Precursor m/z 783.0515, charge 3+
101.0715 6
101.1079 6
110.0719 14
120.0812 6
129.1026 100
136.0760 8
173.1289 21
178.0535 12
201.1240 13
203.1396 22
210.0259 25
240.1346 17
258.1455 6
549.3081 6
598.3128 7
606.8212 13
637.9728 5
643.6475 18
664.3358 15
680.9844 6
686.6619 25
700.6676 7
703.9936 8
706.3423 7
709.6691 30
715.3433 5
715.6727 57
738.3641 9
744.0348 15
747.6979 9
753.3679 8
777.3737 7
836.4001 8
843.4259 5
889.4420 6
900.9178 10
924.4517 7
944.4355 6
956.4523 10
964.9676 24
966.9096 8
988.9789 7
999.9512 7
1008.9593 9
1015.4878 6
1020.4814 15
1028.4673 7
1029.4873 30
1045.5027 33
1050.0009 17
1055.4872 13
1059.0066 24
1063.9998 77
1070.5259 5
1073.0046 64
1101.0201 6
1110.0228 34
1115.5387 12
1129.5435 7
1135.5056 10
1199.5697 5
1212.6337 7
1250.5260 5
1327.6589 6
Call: KENQIRSLQDDMARQDESIA (prob. 99%)
Modified residues: none
Calculated monoisotopic mass: 2346.1234 Da
Backbone bonds with an ion: 12 of 19
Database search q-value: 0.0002
Marked peaks:
mz,ion
101.0715,immonium Q
101.1079,a(1)+
173.1289,SL-CO internal
201.1240,SL internal
203.1396,y(2)+
240.1346,b(2)-H2O+
258.1455,b(2)+
549.3081,b(9)++
598.3128,b(10)-NH3++
606.8212,b(10)++
664.3358,b(11)++
777.3737,parent-NH3+++
843.4259,b(14)++
889.4420,y(8)+
924.4517,y(16)++
956.4523,b(16)-NH3++
964.9676,b(16)++
1020.4814,y(9)+
1029.4873,b(17)++
1045.5027,y(18)++
1063.9998,b(18)-H2O++
1073.0046,b(18)++
1101.0201,y(19)-H2O++
1110.0228,y(19)++
1129.5435,b(19)++
1135.5056,y(10)+
1212.6337,b(10)+
1250.5260,y(11)+
1327.6589,b(11)+

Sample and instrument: The origin of the sample is Macrostomum lignano. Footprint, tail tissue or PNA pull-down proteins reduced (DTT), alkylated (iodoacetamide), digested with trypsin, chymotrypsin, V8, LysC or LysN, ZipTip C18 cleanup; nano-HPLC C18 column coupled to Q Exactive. Sample details: strain: DV1; material: tail tissue; extract: deglycosylated. Enzyme used for proteolysis: Lys-N. Run on Q Exactive, fragmented with HCD.